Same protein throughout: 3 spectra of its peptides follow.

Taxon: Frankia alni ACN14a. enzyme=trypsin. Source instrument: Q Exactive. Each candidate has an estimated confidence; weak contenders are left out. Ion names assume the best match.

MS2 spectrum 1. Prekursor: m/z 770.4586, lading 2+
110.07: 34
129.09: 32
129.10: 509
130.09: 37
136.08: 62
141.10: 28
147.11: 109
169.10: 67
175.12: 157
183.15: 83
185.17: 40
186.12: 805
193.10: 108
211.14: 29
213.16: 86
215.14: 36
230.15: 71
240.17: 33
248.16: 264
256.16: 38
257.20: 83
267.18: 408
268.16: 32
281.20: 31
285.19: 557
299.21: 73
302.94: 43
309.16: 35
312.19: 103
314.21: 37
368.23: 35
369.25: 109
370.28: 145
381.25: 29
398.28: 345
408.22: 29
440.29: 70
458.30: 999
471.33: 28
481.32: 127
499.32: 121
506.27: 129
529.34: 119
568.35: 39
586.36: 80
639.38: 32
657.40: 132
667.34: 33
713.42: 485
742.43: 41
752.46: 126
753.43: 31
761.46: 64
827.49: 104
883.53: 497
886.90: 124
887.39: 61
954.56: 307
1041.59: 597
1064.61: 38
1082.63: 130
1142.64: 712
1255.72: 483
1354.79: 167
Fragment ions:
  458.30 y4
  186.12 b2
  1142.64 y12
  1041.59 y11
  285.19 b3
  129.10 y1-18
  883.53 y9
  713.42 y7
  1255.72 y13
  267.18 b3-18
  398.28 b4
  954.56 y10
  248.16 y2
  1354.79 y14
  370.28 a4
  657.40 b7
  481.32 b5-18
  499.32 b5
  529.34 y5
  147.11 y1
  827.49 b9
  312.19 int. PLT
  213.16 int. VL
  183.15 int. PL-28
  257.20 a3
  586.36 b6
  230.15 y2-18
  440.29 y4-18
  169.10 b2-17
  761.46 parent-18^2
  185.17 int. VL-28
  568.35 b6-18
  1064.61 b12-18
  130.09 y1-17
  314.21 int. VLT
  215.14 int. LT
  268.16 b3-17
  639.38 b7-18
  211.14 int. PL
  381.25 b4-17
  471.33 a5
Hits:
1. GKVLTSALGPSAPLTK, probability 99%

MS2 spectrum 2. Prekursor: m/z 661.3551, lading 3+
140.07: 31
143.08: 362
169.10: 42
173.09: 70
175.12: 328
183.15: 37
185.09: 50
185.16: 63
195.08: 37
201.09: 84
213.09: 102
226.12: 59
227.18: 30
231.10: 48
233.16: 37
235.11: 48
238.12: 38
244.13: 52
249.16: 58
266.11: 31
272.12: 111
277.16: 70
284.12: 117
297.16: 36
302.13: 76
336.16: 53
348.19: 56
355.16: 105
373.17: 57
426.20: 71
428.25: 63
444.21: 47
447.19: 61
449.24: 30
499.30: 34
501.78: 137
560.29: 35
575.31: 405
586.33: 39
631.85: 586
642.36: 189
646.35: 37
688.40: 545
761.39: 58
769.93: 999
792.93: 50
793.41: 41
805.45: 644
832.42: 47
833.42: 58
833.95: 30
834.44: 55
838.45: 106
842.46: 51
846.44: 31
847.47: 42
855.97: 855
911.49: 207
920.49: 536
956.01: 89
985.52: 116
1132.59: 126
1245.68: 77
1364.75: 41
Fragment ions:
  769.93 y12^2
  855.97 y14^2
  805.45 y13^2
  631.85 y10^2
  688.40 y11^2
  920.49 y15^2
  575.31 y9^2
  143.08 b2
  175.12 y1
  911.49 y15-18^2
  642.36 y5
  501.78 y8^2
  1132.59 y9-17
  284.12 int. AET-18
  985.52 y8-17
  272.12 b3
  838.45 y7-17
  355.16 b4-18
  213.09 int. ET-18
  956.01 y16^2
  201.09 int. AE
  1245.68 y10-17
  302.13 int. AET
  426.20 b5-18
  277.16 int. YL
  173.09 int. TA
  428.25 y7^2
  226.12 int. PQ
  249.16 int. YL-28
  373.17 b4
  348.19 int. AYL
  336.16 int. TAY
  244.13 a3
  235.11 int. AY
  231.10 int. ET
  444.21 b5
  227.18 int. LL
  449.24 int. TAYL
Hits:
1. AAETAYLLFFGRPQLER, probability 99%

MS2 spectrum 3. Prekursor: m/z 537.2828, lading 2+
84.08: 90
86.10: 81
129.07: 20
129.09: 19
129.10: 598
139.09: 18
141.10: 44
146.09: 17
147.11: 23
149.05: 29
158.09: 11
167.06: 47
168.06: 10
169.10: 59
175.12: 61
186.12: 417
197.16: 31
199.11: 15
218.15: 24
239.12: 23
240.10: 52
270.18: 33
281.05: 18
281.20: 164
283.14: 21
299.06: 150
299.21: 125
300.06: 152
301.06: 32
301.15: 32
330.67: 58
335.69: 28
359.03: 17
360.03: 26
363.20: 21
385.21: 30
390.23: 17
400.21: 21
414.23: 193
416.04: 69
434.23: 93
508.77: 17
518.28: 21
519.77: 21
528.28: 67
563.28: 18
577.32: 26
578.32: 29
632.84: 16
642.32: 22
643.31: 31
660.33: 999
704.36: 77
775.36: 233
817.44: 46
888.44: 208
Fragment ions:
  660.33 y6
  186.12 b2
  775.36 y7
  888.44 y8
  414.23 b4
  281.20 b3-18
  299.21 b3
  434.23 y4
  84.08 Imm-K-17
  86.10 Imm-L/I
  528.28 parent-18^2
  175.12 y1
  169.10 b2-17
  330.67 y6^2
  643.31 y6-17
  642.32 y6-18
  363.20 y3
  563.28 y5
  508.77 y9^2
  158.09 y1-17
Hits:
1. GKLDPEASTR, probability 99%

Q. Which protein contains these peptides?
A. Type I-E CRISPR-associated protein Cas7/Cse4/CasC (FRAAL0455, Q0RTG8).

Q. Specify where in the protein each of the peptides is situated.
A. GKLDPEASTR (80-89), AAETAYLLFFGRPQLER (106-122), GKVLTSALGPSAPLTK (347-362).

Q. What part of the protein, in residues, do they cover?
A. 43 of 380 residues (11%).